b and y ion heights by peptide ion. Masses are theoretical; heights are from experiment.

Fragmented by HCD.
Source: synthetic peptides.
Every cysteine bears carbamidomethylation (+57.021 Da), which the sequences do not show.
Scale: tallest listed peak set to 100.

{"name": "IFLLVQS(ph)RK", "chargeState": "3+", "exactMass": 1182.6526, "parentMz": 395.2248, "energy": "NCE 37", "mz": [714.455, 470.212, 374.244, 303.214, 261.160, 147.113], "intensity": [10.0, 3.0, 11.0, 11.0, 100.0, 7.0], "annotation": ["b6", "y3", "b3", "y2", "b2", "y1"]}

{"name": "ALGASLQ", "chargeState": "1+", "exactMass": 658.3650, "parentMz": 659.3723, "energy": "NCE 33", "mz": [513.303, 475.251, 418.230, 400.219, 347.193, 313.187, 260.160, 242.150, 185.128, 147.076], "intensity": [13.0, 10.0, 3.0, 48.0, 19.0, 24.0, 54.0, 80.0, 26.0, 100.0], "annotation": ["b6", "y5", "y4", "b5", "y3", "b4", "y2", "b3", "b2", "y1"]}

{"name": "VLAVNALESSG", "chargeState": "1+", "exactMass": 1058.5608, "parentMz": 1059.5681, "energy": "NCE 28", "mz": [897.504, 810.472, 681.429, 677.310, 568.345, 563.267, 497.308, 492.230, 383.265, 379.146, 284.197, 213.160], "intensity": [7.0, 27.0, 32.0, 15.0, 100.0, 5.0, 16.0, 8.0, 18.0, 6.0, 68.0, 17.0], "annotation": ["b9", "b8", "b7", "y7", "b6", "y6", "b5", "y5", "b4", "y4", "b3", "b2"]}

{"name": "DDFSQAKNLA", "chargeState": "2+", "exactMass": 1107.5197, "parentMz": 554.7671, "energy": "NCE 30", "mz": [906.395, 878.473, 792.352, 731.405, 664.257, 644.373, 516.314, 510.243, 445.277, 378.130, 231.061, 203.139], "intensity": [100.0, 18.2, 20.5, 56.8, 20.5, 36.4, 31.8, 11.4, 25.0, 29.5, 56.8, 15.9], "annotation": ["b8", "y8", "b7", "y7", "b6", "y6", "y5", "b9++", "y4", "b3", "b2", "y2"]}

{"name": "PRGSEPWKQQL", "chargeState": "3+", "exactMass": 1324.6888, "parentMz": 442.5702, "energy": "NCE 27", "mz": [938.484, 810.389, 799.446, 702.393, 624.310, 597.804, 533.775, 527.257, 516.314, 469.746, 405.698, 400.227, 398.215, 312.659, 311.183, 264.132, 254.161, 199.611, 132.102], "intensity": [7.0, 12.0, 7.0, 8.0, 13.0, 14.0, 23.0, 100.0, 11.0, 3.0, 4.0, 17.0, 17.0, 25.0, 2.0, 36.0, 6.0, 5.0, 42.0], "annotation": ["b8", "b7", "y6", "y5", "b6", "b10++", "b9++", "b5", "y4", "b8++", "b7++", "y6++", "b4", "b6++", "b3", "b5++", "b2", "b4++", "y1"]}

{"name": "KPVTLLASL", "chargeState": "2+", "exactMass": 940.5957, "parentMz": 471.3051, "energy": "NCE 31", "mz": [810.508, 723.476, 652.439, 539.355, 426.271, 325.223, 226.155, 219.134, 132.102], "intensity": [36.0, 88.0, 64.0, 52.0, 9.0, 9.0, 10.0, 100.0, 71.0], "annotation": ["b8", "b7", "b6", "b5", "b4", "b3", "b2", "y2", "y1"]}

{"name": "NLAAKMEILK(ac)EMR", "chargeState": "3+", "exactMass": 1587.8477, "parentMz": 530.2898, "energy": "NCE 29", "mz": [1219.654, 1091.559, 960.518, 871.471, 831.476, 758.387, 737.910, 718.392, 681.368, 645.849, 610.331, 605.308, 435.202, 416.241, 370.208, 359.699, 306.159, 303.157, 299.171, 228.134, 175.119], "intensity": [2.0, 24.0, 18.0, 6.0, 13.0, 8.0, 9.0, 29.0, 100.0, 25.0, 26.0, 34.0, 14.0, 1.0, 1.0, 10.0, 9.0, 4.0, 4.0, 19.0, 6.0], "annotation": ["y9", "y8", "y7", "b8", "y6", "b7", "y12++", "y5", "y11++", "y10++", "y9++", "y4", "y3", "y6++", "b4", "y5++", "y2", "y4++", "b3", "b2", "y1"]}

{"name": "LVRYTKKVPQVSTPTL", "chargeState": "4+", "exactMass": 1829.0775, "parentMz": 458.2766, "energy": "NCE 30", "mz": [988.630, 889.562, 761.467, 750.948, 700.425, 656.909, 649.888, 633.372, 607.374, 599.364, 567.002, 543.345, 539.982, 533.319, 532.324, 500.968, 494.819, 467.286, 445.285, 438.275, 405.252, 399.912, 381.237, 369.261, 362.566, 330.202, 317.190, 297.192, 233.150, 213.160, 132.102], "intensity": [8.0, 3.0, 8.0, 77.0, 18.0, 28.0, 1.0, 8.0, 30.0, 4.0, 8.0, 5.0, 2.0, 3.0, 2.0, 22.0, 27.0, 9.0, 10.0, 18.0, 9.0, 6.0, 2.0, 5.0, 2.0, 4.0, 1.0, 2.0, 18.0, 4.0, 100.0], "annotation": ["b8", "b7", "b6", "b13++", "b12++", "b11++", "y12++", "b5", "b10++", "y11++", "b15+++", "b9++", "y14+++", "b14+++", "b4", "b13+++", "b8++", "b12+++", "b7++", "b11+++", "b10+++", "y11+++", "b6++", "b3", "b9+++", "y3", "b5++", "b7+++", "y2", "b2", "y1"]}

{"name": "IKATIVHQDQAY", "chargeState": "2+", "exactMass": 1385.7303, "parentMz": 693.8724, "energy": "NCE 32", "mz": [1273.654, 1205.664, 1145.559, 1134.627, 1074.521, 1006.568, 973.474, 891.541, 860.390, 763.482, 761.321, 637.330, 626.424, 624.262, 603.336, 567.817, 527.355, 503.788, 446.274, 414.271, 313.223, 253.118, 242.186, 182.081], "intensity": [6.0, 9.0, 100.0, 14.0, 35.0, 17.0, 15.0, 10.0, 36.0, 18.0, 86.0, 35.0, 12.0, 15.0, 47.0, 41.0, 9.0, 17.0, 3.0, 11.0, 29.0, 29.0, 71.0, 57.0], "annotation": ["y11", "b11", "y10", "b10", "y9", "b9", "y8", "b8", "y7", "b7", "y6", "y11++", "b6", "y5", "b11++", "b10++", "b5", "b9++", "b8++", "b4", "b3", "y2", "b2", "y1"]}

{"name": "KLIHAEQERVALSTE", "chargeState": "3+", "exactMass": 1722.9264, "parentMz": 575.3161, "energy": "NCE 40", "mz": [1275.717, 775.431, 738.420, 694.904, 692.409, 638.362, 602.844, 563.366, 553.309, 492.329, 355.270, 346.708, 336.140, 249.108, 246.668, 242.186, 148.060], "intensity": [2.0, 2.0, 7.0, 13.0, 2.0, 37.0, 10.0, 4.0, 17.0, 13.0, 15.0, 2.0, 1.0, 37.0, 2.0, 8.0, 100.0], "annotation": ["b11", "y7", "b13++", "b12++", "b6", "b11++", "b10++", "b5", "b9++", "b4", "b3", "b6++", "y3", "y2", "b4++", "b2", "y1"]}

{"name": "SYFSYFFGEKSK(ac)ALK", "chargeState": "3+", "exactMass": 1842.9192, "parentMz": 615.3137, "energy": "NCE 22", "mz": [878.951, 797.419, 723.885, 680.369, 598.837, 525.303, 398.171, 251.103], "intensity": [2.0, 100.0, 27.0, 8.0, 5.0, 2.0, 3.0, 13.0], "annotation": ["y14++", "y13++", "y12++", "y11++", "y10++", "y9++", "b3", "b2"]}

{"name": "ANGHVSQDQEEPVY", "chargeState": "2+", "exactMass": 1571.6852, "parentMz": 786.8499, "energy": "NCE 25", "mz": [1391.619, 1195.497, 1066.455, 937.412, 809.354, 696.313, 694.327, 646.779, 598.252, 566.268, 533.731, 507.245, 479.236, 469.210, 380.168, 378.202, 281.150, 182.081], "intensity": [2.0, 82.0, 14.0, 10.0, 8.0, 23.0, 6.0, 34.0, 21.0, 3.0, 10.0, 7.0, 11.0, 3.0, 3.0, 100.0, 6.0, 3.0], "annotation": ["b13", "b11", "b10", "b9", "b8", "b13++", "b7", "b12++", "b11++", "b6", "b10++", "y4", "b5", "b9++", "b4", "y3", "y2", "y1"]}

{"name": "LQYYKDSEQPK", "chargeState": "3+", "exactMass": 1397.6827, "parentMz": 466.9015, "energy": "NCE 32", "mz": [1157.547, 994.484, 831.421, 703.326, 643.307, 588.299, 579.277, 501.267, 497.746, 416.214, 405.213, 372.224, 244.166, 242.150, 147.113], "intensity": [2.0, 23.0, 61.0, 80.0, 13.0, 34.0, 48.0, 7.0, 33.0, 42.0, 4.0, 8.0, 100.0, 38.0, 14.0], "annotation": ["y9", "y8", "y7", "y6", "y10++", "y5", "y9++", "y4", "y8++", "y7++", "b3", "y3", "y2", "b2", "y1"]}